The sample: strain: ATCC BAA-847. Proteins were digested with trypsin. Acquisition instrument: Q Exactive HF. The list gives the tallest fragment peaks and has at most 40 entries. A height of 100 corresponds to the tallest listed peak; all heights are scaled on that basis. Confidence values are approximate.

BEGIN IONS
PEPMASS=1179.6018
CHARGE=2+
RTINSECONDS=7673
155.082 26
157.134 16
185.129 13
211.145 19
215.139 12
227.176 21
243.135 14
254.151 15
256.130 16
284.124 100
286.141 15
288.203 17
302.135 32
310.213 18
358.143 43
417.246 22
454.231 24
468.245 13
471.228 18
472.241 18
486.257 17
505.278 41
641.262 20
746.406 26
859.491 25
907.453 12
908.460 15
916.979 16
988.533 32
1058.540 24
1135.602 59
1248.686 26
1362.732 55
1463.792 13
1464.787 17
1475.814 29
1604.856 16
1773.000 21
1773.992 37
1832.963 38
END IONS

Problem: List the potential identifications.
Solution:
* IEPGEPMEINLFELTLDEIR, probability 99%

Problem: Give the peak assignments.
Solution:
155.082 → internal PG
215.139 → a2
243.135 → b2
284.124 → internal EPG
288.203 → y2
358.143 → internal EPM
417.246 → y3
471.228 → internal PMEI
641.262 → internal PGEPME
746.406 → y6
859.491 → y7
908.460 → y15-NH3(2+)
916.979 → y15(2+)
988.533 → y8
1058.540 → y18(2+)
1135.602 → y9
1248.686 → y10
1362.732 → y11
1475.814 → y12
1604.856 → y13
1832.963 → y15

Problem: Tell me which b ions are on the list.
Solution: b2.

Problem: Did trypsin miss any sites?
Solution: No, none.